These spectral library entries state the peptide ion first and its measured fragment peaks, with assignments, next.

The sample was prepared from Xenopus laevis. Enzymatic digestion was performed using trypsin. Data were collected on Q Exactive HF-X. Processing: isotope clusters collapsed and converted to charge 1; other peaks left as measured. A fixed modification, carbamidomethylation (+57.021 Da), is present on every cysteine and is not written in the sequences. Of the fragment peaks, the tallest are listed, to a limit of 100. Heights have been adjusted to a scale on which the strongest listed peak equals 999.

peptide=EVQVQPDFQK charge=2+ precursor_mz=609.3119
• moz=175.119, intensity=999
• moz=322.187, intensity=795
• moz=201.123, intensity=698, annotation=a2
• moz=704.338, intensity=653
• moz=634.318, intensity=605, annotation=y5
• moz=358.207, intensity=560
• moz=339.166, intensity=423, annotation=b3-18
• moz=322.139, intensity=417
• moz=592.307, intensity=368
• moz=136.075, intensity=366
• moz=271.176, intensity=349
• moz=183.113, intensity=294
• moz=304.129, intensity=253
• moz=101.071, intensity=242, annotation=immonium Q
• moz=158.092, intensity=224
• moz=745.350, intensity=214, annotation=y6-17
• moz=235.107, intensity=208
• moz=591.325, intensity=202
• moz=173.128, intensity=189
• moz=417.212, intensity=160
• moz=207.113, intensity=158
• moz=355.068, intensity=155
• moz=703.336, intensity=153
• moz=211.107, intensity=149, annotation=b2-18
• moz=861.445, intensity=145, annotation=y7
• moz=437.213, intensity=131
• moz=213.336, intensity=123
• moz=120.081, intensity=120, annotation=immonium F
• moz=989.494, intensity=116
• moz=400.182, intensity=114
• moz=229.118, intensity=111, annotation=b2
• moz=129.102, intensity=104, annotation=y1-18
• moz=744.362, intensity=100, annotation=y6-18
• moz=422.240, intensity=99, annotation=y3
• moz=288.202, intensity=95
• moz=574.297, intensity=94
• moz=301.637, intensity=91
• moz=147.113, intensity=86, annotation=y1
• moz=340.197, intensity=83
• moz=972.475, intensity=81, annotation=y8-17
• moz=488.212, intensity=79, annotation=int(QPDF)
• moz=228.134, intensity=76
• moz=252.109, intensity=76
• moz=357.175, intensity=76, annotation=b3
• moz=112.087, intensity=75
• moz=567.312, intensity=66
• moz=213.087, intensity=63
• moz=762.378, intensity=60, annotation=y6
• moz=521.269, intensity=59
• moz=407.229, intensity=59
• moz=389.216, intensity=56
• moz=200.139, intensity=55
• moz=258.144, intensity=54, annotation=y2-17
• moz=155.081, intensity=53
• moz=172.071, intensity=53
• moz=579.322, intensity=53
• moz=129.065, intensity=51
• moz=115.086, intensity=50
• moz=110.071, intensity=49
• moz=305.160, intensity=49
• moz=375.233, intensity=46
• moz=239.094, intensity=45
• moz=592.233, intensity=45
• moz=193.097, intensity=43
• moz=875.446, intensity=43
• moz=102.055, intensity=43, annotation=a1
• moz=443.192, intensity=42
• moz=157.108, intensity=35
• moz=244.165, intensity=34
• moz=130.086, intensity=34, annotation=y1-17
• moz=235.082, intensity=33
• moz=156.113, intensity=32
• moz=215.138, intensity=32
• moz=1054.458, intensity=32
• moz=575.287, intensity=32
• moz=537.267, intensity=29, annotation=y4
• moz=438.233, intensity=26, annotation=b4-18
• moz=486.751, intensity=25
• moz=591.246, intensity=24
• moz=113.071, intensity=24
• moz=435.226, intensity=23
• moz=228.171, intensity=22
• moz=530.235, intensity=21
• moz=143.117, intensity=21
• moz=470.201, intensity=21
• moz=874.446, intensity=17
• moz=173.963, intensity=16
• moz=1026.461, intensity=15
• moz=971.482, intensity=15
• moz=129.113, intensity=15
• moz=966.369, intensity=14
• moz=156.076, intensity=14
• moz=988.486, intensity=14
• moz=210.025, intensity=14
• moz=242.150, intensity=14
• moz=535.210, intensity=14
• moz=141.102, intensity=14
• moz=480.219, intensity=14
• moz=833.723, intensity=14
• moz=157.060, intensity=13
Conf.: 0.99

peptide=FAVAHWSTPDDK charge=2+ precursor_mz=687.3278
• moz=262.140, intensity=999, annotation=y2
• moz=985.436, intensity=856, annotation=y8
• moz=474.219, intensity=834, annotation=y4
• moz=219.113, intensity=736, annotation=b2
• moz=848.377, intensity=707, annotation=y7
• moz=1373.650, intensity=549, annotation=p
• moz=1056.474, intensity=526, annotation=y9
• moz=129.102, intensity=495, annotation=y1-18
• moz=120.081, intensity=464, annotation=immonium F
• moz=110.072, intensity=430, annotation=immonium H
• moz=147.113, intensity=422, annotation=y1
• moz=662.299, intensity=411, annotation=y6
• moz=383.228, intensity=401
• moz=318.181, intensity=374, annotation=b3
• moz=526.277, intensity=366, annotation=b5
• moz=617.328, intensity=364
• moz=191.118, intensity=364, annotation=a2
• moz=270.144, intensity=348
• moz=488.271, intensity=345
• moz=712.356, intensity=340, annotation=b6
• moz=1155.541, intensity=312, annotation=y10
• moz=498.282, intensity=304, annotation=a5
• moz=233.150, intensity=278
• moz=130.086, intensity=250, annotation=y1-17
• moz=209.103, intensity=229, annotation=int(AH)
• moz=324.146, intensity=221, annotation=int(HW)
• moz=470.261, intensity=209
• moz=256.129, intensity=196
• moz=169.097, intensity=195
• moz=328.114, intensity=191, annotation=int(PDD)
• moz=660.270, intensity=169
• moz=1226.580, intensity=167, annotation=y11
• moz=575.265, intensity=166, annotation=y5
• moz=521.271, intensity=149
• moz=456.209, intensity=148, annotation=y4-18
• moz=1112.517, intensity=147, annotation=b10
• moz=238.119, intensity=147
• moz=174.160, intensity=146
• moz=900.438, intensity=144, annotation=b8
• moz=539.282, intensity=142
• moz=308.171, intensity=129, annotation=int(VAH)
• moz=684.362, intensity=126, annotation=a6
• moz=799.387, intensity=126, annotation=b7
• moz=882.424, intensity=124, annotation=b8-18
• moz=357.176, intensity=107
• moz=377.165, intensity=106, annotation=y3
• moz=213.728, intensity=104
• moz=252.134, intensity=101
• moz=156.149, intensity=101
• moz=456.245, intensity=98
• moz=1511.770, intensity=97
• moz=215.139, intensity=96
• moz=395.183, intensity=93, annotation=int(AHW)
• moz=724.302, intensity=91
• moz=670.369, intensity=89
• moz=226.119, intensity=89
• moz=185.092, intensity=87, annotation=int(PD-28)
• moz=557.296, intensity=87
• moz=339.166, intensity=80
• moz=452.250, intensity=76
• moz=512.228, intensity=75, annotation=int(HWST)
• moz=273.159, intensity=74
• moz=426.202, intensity=72
• moz=244.129, intensity=72, annotation=y2-18
• moz=296.151, intensity=71, annotation=int(HW-28)
• moz=438.235, intensity=69
• moz=181.108, intensity=69, annotation=int(AH-28)
• moz=311.151, intensity=65
• moz=565.247, intensity=64
• moz=494.214, intensity=62
• moz=213.087, intensity=60, annotation=int(PD)
• moz=664.318, intensity=60
• moz=171.113, intensity=59, annotation=int(AV)
• moz=379.207, intensity=57, annotation=int(AVAH)
• moz=410.220, intensity=56
• moz=1227.549, intensity=52, annotation=b11
• moz=343.161, intensity=50
• moz=408.187, intensity=50
• moz=327.215, intensity=48
• moz=242.150, intensity=48, annotation=int(AVA)
• moz=830.365, intensity=45, annotation=y7-18
• moz=157.097, intensity=42
• moz=245.113, intensity=41, annotation=y2-17
• moz=212.118, intensity=41
• moz=967.425, intensity=40, annotation=y8-18
• moz=136.076, intensity=40
• moz=389.218, intensity=37, annotation=b4
• moz=839.330, intensity=37
• moz=597.256, intensity=37
• moz=609.254, intensity=36
• moz=141.102, intensity=35
• moz=143.118, intensity=34, annotation=int(AV-28)
• moz=159.092, intensity=33, annotation=immonium W
• moz=865.414, intensity=31
• moz=682.328, intensity=31
• moz=192.077, intensity=31
• moz=583.261, intensity=31
• moz=644.287, intensity=30, annotation=y6-18
• moz=781.379, intensity=30, annotation=b7-18
• moz=115.087, intensity=30
Conf.: 0.99

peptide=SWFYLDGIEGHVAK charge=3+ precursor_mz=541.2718
• moz=246.124, intensity=999, annotation=a2
• moz=283.144, intensity=883, annotation=int(FY-28)
• moz=274.118, intensity=798, annotation=b2
• moz=925.474, intensity=757, annotation=y9
• moz=136.076, intensity=681, annotation=immonium Y
• moz=1038.557, intensity=563, annotation=y10
• moz=187.087, intensity=519
• moz=120.081, intensity=497, annotation=immonium F
• moz=810.448, intensity=421, annotation=y8
• moz=311.139, intensity=403, annotation=int(FY)
• moz=132.081, intensity=377
• moz=319.140, intensity=338
• moz=640.340, intensity=327, annotation=y6
• moz=110.072, intensity=316, annotation=immonium H
• moz=249.160, intensity=261, annotation=int(YL-28)
• moz=115.050, intensity=253
• moz=1274.396, intensity=239
• moz=511.298, intensity=237, annotation=y5
• moz=632.304, intensity=164
• moz=185.165, intensity=157
• moz=837.444, intensity=142
• moz=129.102, intensity=138, annotation=y1-18
• moz=130.065, intensity=113
• moz=218.150, intensity=105, annotation=y2
• moz=147.113, intensity=105, annotation=y1
• moz=174.160, intensity=95
• moz=301.638, intensity=95
• moz=217.137, intensity=93
• moz=159.092, intensity=89, annotation=immonium W
• moz=503.261, intensity=85
• moz=169.133, intensity=80
• moz=213.160, intensity=79
• moz=277.154, intensity=76, annotation=int(YL)
• moz=102.055, intensity=73, annotation=immonium E
• moz=609.263, intensity=68
• moz=907.461, intensity=66, annotation=y9-18
• moz=982.494, intensity=63
• moz=1257.380, intensity=62
• moz=708.332, intensity=61
• moz=1020.553, intensity=61, annotation=y10-18
• moz=738.376, intensity=61
• moz=593.303, intensity=60
• moz=245.131, intensity=59
• moz=514.752, intensity=59
• moz=324.130, intensity=58, annotation=int(EGH)
• moz=214.290, intensity=57
• moz=130.086, intensity=56, annotation=y1-17
• moz=421.187, intensity=54, annotation=b3
• moz=170.060, intensity=53
• moz=527.210, intensity=53
• moz=451.230, intensity=51
• moz=610.318, intensity=50
• moz=821.413, intensity=50
• moz=286.140, intensity=48, annotation=int(LDG)
• moz=753.424, intensity=48, annotation=y7
• moz=664.341, intensity=48
• moz=454.278, intensity=48, annotation=y4
• moz=601.816, intensity=47
• moz=157.133, intensity=47
• moz=201.124, intensity=47, annotation=y2-17
• moz=494.234, intensity=47
• moz=477.751, intensity=45
• moz=229.098, intensity=44
• moz=614.292, intensity=42
• moz=395.113, intensity=42
• moz=779.365, intensity=42
• moz=243.134, intensity=40, annotation=int(IE)
• moz=500.752, intensity=40
• moz=968.488, intensity=40
• moz=628.701, intensity=40
• moz=722.346, intensity=38
• moz=133.061, intensity=38
• moz=622.330, intensity=38, annotation=y6-18
• moz=423.234, intensity=36
• moz=836.444, intensity=35
• moz=215.139, intensity=34, annotation=int(IE-28)
• moz=433.224, intensity=34
• moz=230.077, intensity=34
• moz=423.200, intensity=34, annotation=int(EGHV)
• moz=745.391, intensity=33
• moz=242.186, intensity=33
• moz=317.219, intensity=31, annotation=y3
• moz=609.315, intensity=31
• moz=892.454, intensity=30
• moz=234.125, intensity=30
• moz=737.376, intensity=29
• moz=817.422, intensity=28
• moz=505.746, intensity=28
• moz=175.119, intensity=27
• moz=816.425, intensity=26
• moz=229.118, intensity=26, annotation=int(LD)
• moz=227.103, intensity=26
• moz=449.204, intensity=26, annotation=int(YLDG)
• moz=539.250, intensity=26, annotation=int(FYLD)
• moz=616.301, intensity=25
• moz=1201.619, intensity=24, annotation=y11
• moz=391.092, intensity=24
• moz=365.192, intensity=23, annotation=int(GHVA)
• moz=101.071, intensity=23
• moz=156.077, intensity=22
Conf.: 0.99

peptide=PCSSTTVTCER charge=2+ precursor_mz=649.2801
• moz=407.207, intensity=999
• moz=175.119, intensity=892, annotation=y1
• moz=390.180, intensity=645
• moz=632.306, intensity=454
• moz=344.181, intensity=364
• moz=289.133, intensity=318
• moz=605.307, intensity=298
• moz=631.322, intensity=248
• moz=233.095, intensity=224
• moz=243.134, intensity=223
• moz=158.092, intensity=167, annotation=y1-17
• moz=614.296, intensity=125
• moz=326.171, intensity=116
• moz=205.100, intensity=100
• moz=306.159, intensity=98
• moz=519.223, intensity=95
• moz=1040.465, intensity=80, annotation=y9
• moz=215.139, intensity=65
• moz=607.310, intensity=63
• moz=115.087, intensity=52
• moz=112.087, intensity=51, annotation=immonium R-17
• moz=214.926, intensity=50
• moz=372.169, intensity=50
• moz=587.297, intensity=47
• moz=957.424, intensity=46
• moz=399.222, intensity=45
• moz=615.279, intensity=44
• moz=258.090, intensity=44, annotation=b2
• moz=457.210, intensity=43
• moz=363.180, intensity=41
• moz=300.155, intensity=40
• moz=344.127, intensity=38
• moz=536.248, intensity=36
• moz=246.127, intensity=34
• moz=104.053, intensity=34
• moz=389.195, intensity=33
• moz=381.212, intensity=33
• moz=301.638, intensity=32
• moz=475.222, intensity=28
• moz=230.096, intensity=27, annotation=a2
• moz=613.311, intensity=25
• moz=589.300, intensity=25
• moz=1200.499, intensity=23, annotation=y10
• moz=157.097, intensity=22
• moz=347.174, intensity=22
• moz=588.279, intensity=21
• moz=365.184, intensity=21
• moz=116.071, intensity=20
• moz=157.108, intensity=19, annotation=y1-18
• moz=174.069, intensity=19
• moz=250.121, intensity=18
• moz=215.084, intensity=18
• moz=596.288, intensity=18
• moz=501.212, intensity=17
• moz=447.227, intensity=17
• moz=953.433, intensity=16, annotation=y8
• moz=429.217, intensity=15
• moz=474.235, intensity=15
• moz=664.309, intensity=15, annotation=y5
• moz=113.071, intensity=13
• moz=129.113, intensity=13, annotation=immonium R
• moz=130.097, intensity=12
Conf.: 0.98